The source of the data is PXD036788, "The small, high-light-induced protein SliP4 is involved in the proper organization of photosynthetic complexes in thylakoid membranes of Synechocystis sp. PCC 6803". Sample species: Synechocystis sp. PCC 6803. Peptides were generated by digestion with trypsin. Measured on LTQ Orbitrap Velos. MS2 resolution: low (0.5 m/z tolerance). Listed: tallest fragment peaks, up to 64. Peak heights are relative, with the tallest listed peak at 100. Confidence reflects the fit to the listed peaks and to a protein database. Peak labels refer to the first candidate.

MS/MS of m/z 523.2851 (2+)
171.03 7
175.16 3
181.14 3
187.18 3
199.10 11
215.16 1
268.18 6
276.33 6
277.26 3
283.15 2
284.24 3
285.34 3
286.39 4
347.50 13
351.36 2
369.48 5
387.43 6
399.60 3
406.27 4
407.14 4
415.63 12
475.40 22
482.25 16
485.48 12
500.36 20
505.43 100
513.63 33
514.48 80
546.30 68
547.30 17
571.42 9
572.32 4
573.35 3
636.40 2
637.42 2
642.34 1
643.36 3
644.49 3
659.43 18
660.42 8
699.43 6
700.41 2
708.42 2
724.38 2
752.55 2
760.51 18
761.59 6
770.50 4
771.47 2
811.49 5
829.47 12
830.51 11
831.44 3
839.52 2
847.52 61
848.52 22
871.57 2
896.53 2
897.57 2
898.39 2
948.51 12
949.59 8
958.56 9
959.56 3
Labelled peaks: 514.48 (precursor-H2O++), 546.30 (y5), 847.52 (y8), 848.52 (y8 isotope), 475.40 (y4), 500.36 (b5), 760.51 (y7), 659.43 (y6), 547.30 (y5 isotope), 482.25 (b5-H2O), 347.50 (y3), 948.51 (y9), 829.47 (y8-H2O), 199.10 (b2), 571.42 (b6), 660.42 (y6 isotope), 949.59 (y9 isotope), 387.43 (b4), 699.43 (b7), 268.18 (b3-H2O), 276.33 (y2), 761.59 (y7 isotope), 770.50 (b8), 572.32 (b6 isotope), 286.39 (b3), 175.16 (y1), 181.14 (b2-H2O), 771.47 (b8 isotope), 871.57 (b9), 700.41 (b7 isotope)
Assignment: PTSTLAQATR
Probability: 99%
Competing matches: none close
PTMs: none; Calculated mass: 1044.5564 Da; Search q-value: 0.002; Organism: Synechocystis sp.; Precursor neutral mass: 1044.556 Da; Specificity: one end was not made by the enzyme